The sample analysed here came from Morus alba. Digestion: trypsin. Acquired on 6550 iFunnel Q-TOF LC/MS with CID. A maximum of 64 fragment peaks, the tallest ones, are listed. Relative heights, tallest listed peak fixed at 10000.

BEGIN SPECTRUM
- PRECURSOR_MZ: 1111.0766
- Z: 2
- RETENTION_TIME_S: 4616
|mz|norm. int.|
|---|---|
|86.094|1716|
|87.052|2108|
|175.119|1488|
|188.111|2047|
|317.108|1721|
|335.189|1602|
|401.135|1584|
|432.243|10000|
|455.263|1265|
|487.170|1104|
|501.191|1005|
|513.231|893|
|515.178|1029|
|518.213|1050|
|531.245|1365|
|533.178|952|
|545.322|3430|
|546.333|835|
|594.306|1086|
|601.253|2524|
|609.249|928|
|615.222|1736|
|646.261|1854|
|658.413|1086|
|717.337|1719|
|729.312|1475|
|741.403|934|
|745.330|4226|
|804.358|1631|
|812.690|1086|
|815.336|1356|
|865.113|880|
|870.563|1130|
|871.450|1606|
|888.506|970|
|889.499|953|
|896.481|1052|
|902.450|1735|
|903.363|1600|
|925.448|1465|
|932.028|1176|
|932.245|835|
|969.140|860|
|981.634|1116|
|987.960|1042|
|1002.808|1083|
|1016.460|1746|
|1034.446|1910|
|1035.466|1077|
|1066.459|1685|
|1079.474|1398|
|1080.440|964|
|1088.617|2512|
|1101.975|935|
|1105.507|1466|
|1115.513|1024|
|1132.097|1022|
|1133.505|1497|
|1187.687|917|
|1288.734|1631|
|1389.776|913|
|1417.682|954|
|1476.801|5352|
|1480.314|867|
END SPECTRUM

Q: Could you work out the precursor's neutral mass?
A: Neutral mass: 2220.139 Da; formula: (m/z − 1.00728) × 2.

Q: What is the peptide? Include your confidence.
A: VDTDSNISTTVTVTEILPSTK (0.99)

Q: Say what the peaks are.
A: 432.24 -> y4, 1476.80 -> y14, 745.33 -> b7, 545.32 -> y5, 1088.62 -> y10, 1034.45 -> b10, 1016.46 -> b10-H2O, 615.22 -> b6-NH3, 317.11 -> internal DSN, 717.34 -> a7, 86.09 -> Imm-L/I, 1288.73 -> y12, 335.19 -> y3, 815.34 -> b8-NH3, 658.41 -> y6, 518.21 -> b5, 1115.51 -> b11-H2O, 888.51 -> y8, 1417.68 -> b14-NH3, 1187.69 -> y11, 1389.78 -> y13

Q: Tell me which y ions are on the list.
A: y3, y4, y5, y6, y8, y10, y11, y12, y13 and y14.

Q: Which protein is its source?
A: Mitochondrial outer membrane protein porin 2 (L484_009397, W9RIY9, Morus notabilis), residues 71 to 91.

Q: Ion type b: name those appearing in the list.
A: b5, b7 and b10.